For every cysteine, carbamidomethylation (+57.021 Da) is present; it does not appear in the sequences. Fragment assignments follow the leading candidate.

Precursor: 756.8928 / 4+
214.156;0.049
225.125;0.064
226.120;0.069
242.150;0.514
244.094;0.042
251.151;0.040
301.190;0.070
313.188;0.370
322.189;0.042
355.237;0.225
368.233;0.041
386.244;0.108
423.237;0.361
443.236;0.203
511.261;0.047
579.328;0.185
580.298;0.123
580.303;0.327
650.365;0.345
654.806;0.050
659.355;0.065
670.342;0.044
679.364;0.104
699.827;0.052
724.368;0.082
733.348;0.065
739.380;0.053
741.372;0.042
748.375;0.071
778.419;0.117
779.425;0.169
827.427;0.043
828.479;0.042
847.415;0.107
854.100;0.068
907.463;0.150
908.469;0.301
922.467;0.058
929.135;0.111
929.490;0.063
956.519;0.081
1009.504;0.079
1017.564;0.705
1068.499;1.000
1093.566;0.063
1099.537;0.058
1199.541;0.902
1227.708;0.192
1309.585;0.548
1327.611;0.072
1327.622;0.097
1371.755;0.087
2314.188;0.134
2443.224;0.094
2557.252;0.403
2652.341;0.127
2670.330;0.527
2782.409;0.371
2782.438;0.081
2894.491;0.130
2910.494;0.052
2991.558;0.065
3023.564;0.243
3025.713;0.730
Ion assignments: a2 (214.156), b2-NH3 (225.125), b2 (242.150), b3 (355.237), y5 (443.236), y6 (580.298), y7 (679.364), b15++ (827.427), b16-NH3++ (847.415), y10 (1017.564), y12 (1227.708), y14 (1371.755), y23 (2314.188), y24 (2443.224), y25 (2557.252), y26-H2O (2652.341), y26 (2670.330), y28-NH3 (2894.491)
Interpretation: IQILNEESSKESTGHGSPLPQLVHGGPGR
Confidence in the match: 90%
Modified residues: none | Formula: C129H210N40O44 | Mass error: -0.1 ppm | Matched intensity: 32% | Bonds covered: 11 of 28 | Measured neutral mass: 3023.542 Da

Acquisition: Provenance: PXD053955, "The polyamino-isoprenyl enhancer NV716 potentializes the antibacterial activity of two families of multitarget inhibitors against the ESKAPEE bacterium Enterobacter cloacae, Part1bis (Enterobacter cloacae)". The sample analysed here came from Enterobacter cloacae. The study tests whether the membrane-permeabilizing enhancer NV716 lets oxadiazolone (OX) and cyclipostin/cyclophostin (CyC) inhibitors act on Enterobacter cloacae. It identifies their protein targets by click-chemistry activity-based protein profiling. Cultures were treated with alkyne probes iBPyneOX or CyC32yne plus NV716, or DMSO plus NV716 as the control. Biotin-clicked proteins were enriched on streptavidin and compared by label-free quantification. Sample details: strain: ATCC 23355; material: cell lysate; extract: streptavidin enrichment of click-labelled proteins. The digest was prepared with trypsin. Spectrometer: Q Exactive Plus. Multiply charged fragments may be listed at their singly charged m/z, since the data were charge-deconvoluted.